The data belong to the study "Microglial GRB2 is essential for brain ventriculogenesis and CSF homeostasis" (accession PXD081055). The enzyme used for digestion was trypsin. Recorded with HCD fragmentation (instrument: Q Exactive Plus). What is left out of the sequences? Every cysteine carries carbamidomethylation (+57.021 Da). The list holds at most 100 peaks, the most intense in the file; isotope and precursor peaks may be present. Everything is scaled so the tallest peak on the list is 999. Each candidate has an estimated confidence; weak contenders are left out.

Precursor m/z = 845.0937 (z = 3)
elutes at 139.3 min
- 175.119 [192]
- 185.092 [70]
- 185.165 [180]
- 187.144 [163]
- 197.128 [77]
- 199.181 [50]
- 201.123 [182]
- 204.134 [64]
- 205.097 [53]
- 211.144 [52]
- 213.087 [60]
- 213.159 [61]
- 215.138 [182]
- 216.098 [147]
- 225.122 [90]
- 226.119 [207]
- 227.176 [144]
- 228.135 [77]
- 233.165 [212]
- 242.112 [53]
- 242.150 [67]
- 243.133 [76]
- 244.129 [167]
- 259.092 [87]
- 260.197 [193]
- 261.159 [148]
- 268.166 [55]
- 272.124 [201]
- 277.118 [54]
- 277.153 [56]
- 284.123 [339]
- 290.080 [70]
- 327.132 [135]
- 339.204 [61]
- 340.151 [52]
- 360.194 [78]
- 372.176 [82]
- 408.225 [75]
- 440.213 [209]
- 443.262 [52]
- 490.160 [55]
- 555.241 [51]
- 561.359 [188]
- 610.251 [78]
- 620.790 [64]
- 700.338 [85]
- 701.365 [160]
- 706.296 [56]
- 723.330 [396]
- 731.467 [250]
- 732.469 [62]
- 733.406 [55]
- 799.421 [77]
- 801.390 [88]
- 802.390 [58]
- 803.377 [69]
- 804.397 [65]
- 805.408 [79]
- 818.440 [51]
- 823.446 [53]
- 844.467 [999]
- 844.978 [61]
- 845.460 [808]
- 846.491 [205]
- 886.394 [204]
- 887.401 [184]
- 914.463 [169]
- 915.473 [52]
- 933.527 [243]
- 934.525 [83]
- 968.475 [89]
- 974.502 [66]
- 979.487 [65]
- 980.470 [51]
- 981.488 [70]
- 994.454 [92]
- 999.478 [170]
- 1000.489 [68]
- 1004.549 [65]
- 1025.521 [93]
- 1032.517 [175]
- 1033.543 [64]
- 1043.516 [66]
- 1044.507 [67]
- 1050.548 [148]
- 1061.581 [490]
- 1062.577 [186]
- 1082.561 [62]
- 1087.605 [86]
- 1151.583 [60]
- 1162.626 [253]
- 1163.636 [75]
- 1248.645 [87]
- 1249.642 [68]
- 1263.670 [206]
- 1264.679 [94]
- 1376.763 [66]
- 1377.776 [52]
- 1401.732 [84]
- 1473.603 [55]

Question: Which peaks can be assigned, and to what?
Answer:
| m/z | ion |
|---|---|
| 187.14 | y3^2+ |
| 216.10 | GAS internal |
| 244.13 | a3 |
| 260.20 | y2 |
| 268.17 | VPA internal |
| 272.12 | b3 |
| 284.12 | PAD internal |
| 327.13 | PDN internal |
| 440.21 | b5 |
| 555.24 | b6 |
| 561.36 | y5 |
| 610.25 | PADPDN internal |
| 731.47 | y7 |
| 732.47 | y7 M+1 |
| 818.44 | y16-17^2+ |
| 933.53 | y9 |
| 934.53 | y9 M+1 |
| 994.45 | b10 |
| 1004.55 | y10 |
| 1061.58 | y11 |
| 1062.58 | y11 M+1 |
| 1162.63 | y12 |
| 1163.64 | y12 M+1 |
| 1263.67 | y13 |
| 1264.68 | y13 M+1 |
| 1376.76 | y14 |
| 1377.78 | y14 M+1 |

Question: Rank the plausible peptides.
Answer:
  DGVPADPDNIYLTTGASDGISTILK | 0.99

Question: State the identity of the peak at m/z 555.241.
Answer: That's b6 at m/z 555.241, in other words the first 6 residues (DGVPAD), charge 1+.

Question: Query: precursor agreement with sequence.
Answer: Using the theoretical m/z of 845.0938, one obtains an error of -0.1 ppm.

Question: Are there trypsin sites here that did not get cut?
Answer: There are none.

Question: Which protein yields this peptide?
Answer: Alanine aminotransferase 2 (Gpt2, Q8BGT5), residues 171 to 195.